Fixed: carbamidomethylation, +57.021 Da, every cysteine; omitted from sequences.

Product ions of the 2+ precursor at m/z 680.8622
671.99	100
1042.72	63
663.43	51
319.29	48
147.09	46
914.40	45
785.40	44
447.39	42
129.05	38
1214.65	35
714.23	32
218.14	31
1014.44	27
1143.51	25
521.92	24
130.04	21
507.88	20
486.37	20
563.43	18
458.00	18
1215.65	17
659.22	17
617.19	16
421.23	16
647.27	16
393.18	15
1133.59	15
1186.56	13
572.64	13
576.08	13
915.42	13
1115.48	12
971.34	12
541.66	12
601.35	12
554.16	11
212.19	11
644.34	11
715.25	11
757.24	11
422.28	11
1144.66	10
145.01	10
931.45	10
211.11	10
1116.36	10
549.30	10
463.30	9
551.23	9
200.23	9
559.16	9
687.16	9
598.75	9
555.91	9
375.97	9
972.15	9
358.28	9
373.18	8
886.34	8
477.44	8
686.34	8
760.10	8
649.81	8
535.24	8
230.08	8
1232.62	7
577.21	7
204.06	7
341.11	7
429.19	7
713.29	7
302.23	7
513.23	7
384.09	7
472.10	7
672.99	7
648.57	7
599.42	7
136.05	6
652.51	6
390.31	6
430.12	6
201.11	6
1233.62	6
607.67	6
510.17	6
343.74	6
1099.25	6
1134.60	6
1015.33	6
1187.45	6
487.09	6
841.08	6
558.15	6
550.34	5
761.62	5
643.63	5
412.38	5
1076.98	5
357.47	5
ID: GR[Methyl]GTSQLAEGATAK, probability 0.90
Modified residues: methylation on R2
Calculated mass: 1359.7106 Da
Precursor mass error: -0.6 ppm
Share of listed intensity explained: 54%
Bond coverage: 10 of 13
Taxon: Homo sapiens
Residues whose order the peaks leave open: G3-Q6
Explained peaks: y1-H2O = 129.05; y1 = 147.09; a2 or y2-H2O = 200.23; b2-NH3 = 211.11; y2 = 218.14; y3-NH3 = 302.23; y3 = 319.29; a4 = 358.28; y4-NH3 = 373.18; y4 = 390.31; y5-H2O = 429.19; y5 = 447.39; b11^2 = 521.92; y6-NH3 = 559.16; y6 = 576.08; b6 = 601.35; y7 = 647.27; y13^2 = 652.51; prec-H2O^2 = 671.99; b7 = 714.23; b7 isotope = 715.25; b8 = 785.40; b9 = 914.40; b9 isotope = 915.42; b10 = 971.34; b10 isotope = 972.15; b11 = 1042.72; y12-H2O or a12 = 1115.48; y12 = 1133.59; y12 isotope = 1134.60; b12 = 1143.51; b12 isotope = 1144.66; b13 = 1214.65; b13 isotope = 1215.65

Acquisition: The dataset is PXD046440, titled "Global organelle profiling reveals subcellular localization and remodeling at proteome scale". The study covers Homo sapiens and Human coronavirus OC43. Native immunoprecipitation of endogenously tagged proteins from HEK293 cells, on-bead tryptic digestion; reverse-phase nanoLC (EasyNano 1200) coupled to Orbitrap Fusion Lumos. Recorded for this sample: strain: HEK293; material: cells. Enzyme used for proteolysis: trypsin. Acquired on Orbitrap Fusion Lumos with HCD. Fragment m/z values are accurate only to about 0.5.